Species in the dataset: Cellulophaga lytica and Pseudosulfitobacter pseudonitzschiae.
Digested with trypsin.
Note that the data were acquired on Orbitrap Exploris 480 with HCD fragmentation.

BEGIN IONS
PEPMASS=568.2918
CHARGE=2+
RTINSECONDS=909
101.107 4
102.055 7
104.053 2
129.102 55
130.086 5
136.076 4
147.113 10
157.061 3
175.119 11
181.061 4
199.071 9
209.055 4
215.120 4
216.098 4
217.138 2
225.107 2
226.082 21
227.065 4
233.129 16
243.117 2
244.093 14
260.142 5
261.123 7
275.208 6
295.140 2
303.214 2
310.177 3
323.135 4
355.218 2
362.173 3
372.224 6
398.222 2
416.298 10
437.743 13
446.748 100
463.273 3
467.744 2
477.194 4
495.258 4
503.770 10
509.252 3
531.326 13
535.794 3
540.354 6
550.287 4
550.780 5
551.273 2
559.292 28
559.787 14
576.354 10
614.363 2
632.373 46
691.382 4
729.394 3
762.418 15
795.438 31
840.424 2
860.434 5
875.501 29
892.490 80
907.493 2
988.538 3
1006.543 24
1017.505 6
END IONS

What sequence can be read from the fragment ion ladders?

The 2+ precursor ion, m/z 568.2918, has neutral mass 1134.569 Da.

y-ion series, C-terminus onward, starting at 19.018 (water plus a proton):
y1 175.119: +156.101 = R
y2 303.214: +128.095 = K
y3 416.298: +113.084 = L/I
y4 531.326: +115.028 = D
y5 632.373: +101.047 = T
y6 795.438: +163.065 = Y
y7 892.490: +97.052 = P
Subtract the last y ion from the whole peptide (MH+): 243.09 = possibly D + Q, or E + N, or G + W

From these steps alone: [243.09 Da]PYTDLKR. Read L as L or I.

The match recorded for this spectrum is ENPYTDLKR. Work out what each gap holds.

Gap 243.09 -> EN (243.086)
The whole peptide comes to 1134.567 Da, against 1134.569 measured.

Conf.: very strong, 99%
Fragment ions:
y(1): 175.119
y(2): 303.214
y(3): 416.298
y(4): 531.326
y(5): 632.373
y(6): 795.438
y(6)++: 398.222
y(7): 892.490
y(7)++: 446.748
y(8)++: 503.770
b(2): 244.093
y(5)-H2O: 614.363
y(7)-H2O++: 437.743
y(8)-NH3++: 495.258
b(2)-H2O: 226.082
b(2)-NH3: 227.065
b(3)-H2O: 323.135
a(1): 102.055
a(2): 216.098
precursor-H2O++: 559.292
PY-CO internal: 233.129
PY internal: 261.123
PYT internal: 362.173
imm(K): 101.107
imm(Y): 136.076